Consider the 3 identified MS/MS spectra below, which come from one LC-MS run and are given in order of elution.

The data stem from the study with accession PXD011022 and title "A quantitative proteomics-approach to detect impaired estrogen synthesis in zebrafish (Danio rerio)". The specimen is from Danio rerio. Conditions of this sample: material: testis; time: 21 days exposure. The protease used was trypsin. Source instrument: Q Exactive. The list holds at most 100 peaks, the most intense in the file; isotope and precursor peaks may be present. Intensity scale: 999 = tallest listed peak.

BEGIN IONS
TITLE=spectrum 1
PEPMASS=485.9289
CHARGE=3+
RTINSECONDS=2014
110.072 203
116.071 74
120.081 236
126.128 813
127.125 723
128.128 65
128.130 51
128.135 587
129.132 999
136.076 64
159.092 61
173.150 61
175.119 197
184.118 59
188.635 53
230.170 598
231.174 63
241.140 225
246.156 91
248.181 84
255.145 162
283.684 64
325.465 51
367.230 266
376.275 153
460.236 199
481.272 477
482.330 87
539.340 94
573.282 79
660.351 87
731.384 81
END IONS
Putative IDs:
1. [TMT6plex]-HNLMASLGMPR 99%
Taxon: Danio rerio | Observed mass: 1454.765 Da | Residues the ladder does not order: L3-M4, S6-L7, G8-P10
Peak labels: 129.132 [reporter], 126.128 [reporter], 127.125 [reporter], 230.170 [whole tag], 128.135 [reporter], 481.272 [b2], 367.230 [b1], 241.140 [b2 2+], 110.072 [Imm-H], 460.236 [y4], 175.119 [y1], 255.145 [y2-NH3], 660.351 [y6], 731.384 [y7], 128.128 [reporter], 231.174 [whole tag isotope], 184.118 [b1 2+], 128.130 [reporter]

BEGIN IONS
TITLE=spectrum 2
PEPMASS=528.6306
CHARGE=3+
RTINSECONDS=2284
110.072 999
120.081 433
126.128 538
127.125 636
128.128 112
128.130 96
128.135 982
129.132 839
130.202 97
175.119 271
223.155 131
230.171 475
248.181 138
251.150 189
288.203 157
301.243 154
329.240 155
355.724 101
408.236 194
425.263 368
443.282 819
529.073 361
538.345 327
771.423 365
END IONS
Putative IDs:
1. [TMT6plex]-VNVGGDQFIHLR 99%
Taxon: Danio rerio | Observed mass: 1582.870 Da | Residues the ladder does not order: V3-D6, Q7-F8
Peak labels: 110.072 [Imm-H], 128.135 [reporter], 129.132 [reporter], 443.282 [b2], 127.125 [reporter], 126.128 [reporter], 230.171 [whole tag], 120.081 [Imm-F], 425.263 [y3], 771.423 [b6], 538.345 [y4], 175.119 [y1], 408.236 [y3-NH3], 251.150 [internal-IH], 288.203 [y2], 329.240 [b1], 301.243 [a1], 223.155 [internal-IH-CO], 128.128 [reporter], 128.130 [reporter]

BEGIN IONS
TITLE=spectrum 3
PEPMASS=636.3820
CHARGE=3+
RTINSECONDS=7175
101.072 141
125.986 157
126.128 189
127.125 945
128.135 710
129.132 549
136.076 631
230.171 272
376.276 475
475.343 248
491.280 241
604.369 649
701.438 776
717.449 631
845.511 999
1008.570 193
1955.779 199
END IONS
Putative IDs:
1. [TMT6plex]-FNLLQYVVPEVK[TMT6plex] 99%
Observed mass: 1906.124 Da | Residues the ladder does not order: F1-N2, P9-E10
Peak labels: 845.511 [b5], 127.125 [reporter], 701.438 [y4], 128.135 [reporter], 604.369 [b3], 717.449 [b4], 136.076 [Imm-Y], 129.132 [reporter], 376.276 [y1], 230.171 [whole tag], 475.343 [y2], 491.280 [b2], 1008.570 [b6], 126.128 [reporter], 101.072 [Imm-Q]